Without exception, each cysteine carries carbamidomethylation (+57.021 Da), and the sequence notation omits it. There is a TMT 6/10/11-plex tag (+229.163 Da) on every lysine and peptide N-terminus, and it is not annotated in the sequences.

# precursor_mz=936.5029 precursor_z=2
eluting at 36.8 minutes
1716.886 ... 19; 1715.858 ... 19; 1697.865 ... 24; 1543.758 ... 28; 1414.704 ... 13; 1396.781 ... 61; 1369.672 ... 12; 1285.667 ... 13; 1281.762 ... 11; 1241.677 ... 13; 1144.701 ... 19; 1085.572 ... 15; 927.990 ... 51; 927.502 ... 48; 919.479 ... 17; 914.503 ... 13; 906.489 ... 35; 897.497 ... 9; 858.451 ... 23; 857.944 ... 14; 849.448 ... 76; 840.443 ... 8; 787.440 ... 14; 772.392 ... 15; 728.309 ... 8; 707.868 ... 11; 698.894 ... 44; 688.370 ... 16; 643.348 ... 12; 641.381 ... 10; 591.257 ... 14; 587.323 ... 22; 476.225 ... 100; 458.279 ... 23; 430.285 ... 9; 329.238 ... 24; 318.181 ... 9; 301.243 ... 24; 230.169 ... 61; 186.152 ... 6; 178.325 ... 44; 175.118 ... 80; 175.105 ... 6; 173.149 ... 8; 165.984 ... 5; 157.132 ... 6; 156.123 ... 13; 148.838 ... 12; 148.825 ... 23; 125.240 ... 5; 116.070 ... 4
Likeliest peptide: VEETVKHDWDR (0.99)
PTMs: only the fixed ones
Elemental formula: C77[13C]8H132N20[15N]2O25
Precursor error: -1.6 ppm
Backbone bonds with an ion: 9 of 10
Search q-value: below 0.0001
Source protein: Thioredoxin reductase 1, cytoplasmic (TXNRD1, Q16881)
Organism: Homo sapiens
Residues whose order the peaks leave open: W9-D10
Peak labels: [(175.118, "y1"), (230.169, "intact tag"), (301.243, "a1"), (329.238, "b1"), (430.285, "a2"), (458.279, "b2"), (476.225, "y3"), (587.323, "b3"), (591.257, "y4"), (641.381, "b7²⁺"), (643.348, "y8²⁺"), (688.370, "b4"), (698.894, "b8²⁺"), (707.868, "y9²⁺"), (728.309, "y5"), (772.392, "y10²⁺"), (787.440, "b5"), (840.443, "b10-H2O²⁺"), (849.448, "b10²⁺"), (927.502, "precursor-H2O²⁺"), (927.990, "precursor-NH3²⁺"), (1085.572, "y6"), (1144.701, "b6"), (1281.762, "b7"), (1285.667, "y8"), (1396.781, "b8"), (1414.704, "y9"), (1543.758, "y10"), (1697.865, "b10")]

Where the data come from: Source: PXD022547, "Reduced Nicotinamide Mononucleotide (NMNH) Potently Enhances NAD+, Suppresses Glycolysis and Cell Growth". Species sampled: Homo sapiens. Recorded for this sample: material: cultured cells. Proteolytic enzyme: trypsin. Instrument and fragmentation method: Orbitrap Fusion Lumos, HCD.